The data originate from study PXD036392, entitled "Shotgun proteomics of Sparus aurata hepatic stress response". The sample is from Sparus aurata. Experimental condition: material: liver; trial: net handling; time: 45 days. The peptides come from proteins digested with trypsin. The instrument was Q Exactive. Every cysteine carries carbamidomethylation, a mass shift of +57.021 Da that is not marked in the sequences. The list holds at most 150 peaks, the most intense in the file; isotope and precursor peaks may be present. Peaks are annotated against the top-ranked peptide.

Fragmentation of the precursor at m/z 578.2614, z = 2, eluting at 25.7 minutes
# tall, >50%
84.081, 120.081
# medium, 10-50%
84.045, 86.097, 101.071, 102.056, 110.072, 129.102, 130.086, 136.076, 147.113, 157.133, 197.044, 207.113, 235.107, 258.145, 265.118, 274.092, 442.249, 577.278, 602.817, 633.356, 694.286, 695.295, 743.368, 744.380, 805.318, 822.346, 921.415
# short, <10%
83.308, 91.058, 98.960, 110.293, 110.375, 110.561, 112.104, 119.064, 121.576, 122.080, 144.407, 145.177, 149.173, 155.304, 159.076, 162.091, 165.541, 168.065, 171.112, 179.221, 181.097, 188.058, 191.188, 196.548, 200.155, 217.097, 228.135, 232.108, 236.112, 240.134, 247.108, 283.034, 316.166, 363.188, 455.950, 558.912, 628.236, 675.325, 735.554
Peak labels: 147.113 (y1), 363.188 (y3), 694.286 (y6), 822.346 (y7), 921.415 (y8), 235.107 (b2), 129.102 (y1-H2O), 130.086 (y1-NH3), 258.145 (y2-H2O), 805.318 (y7-NH3), 217.097 (b2-H2O), 316.166 (b3-H2O), 207.113 (a2), 84.045 (Imm-E-H2O), 84.081 (Imm-K-NH3), 101.071 (Imm-Q), 102.056 (Imm-E), 120.081 (Imm-F), 695.295 (y6 13C)
Call: FSVQSDESEK - 99%
Mods: none
Monoisotopic mass: 1154.5091 Da
Mass error: -0.8 ppm
Intensity explained: 48%
Bond coverage: 5 of 9
Protein: Butyrophilin subfamily 3 member A2-like (LOC115590460, A0A671UVB0)
Position in protein: 419-428
Measured neutral mass: 1154.508 Da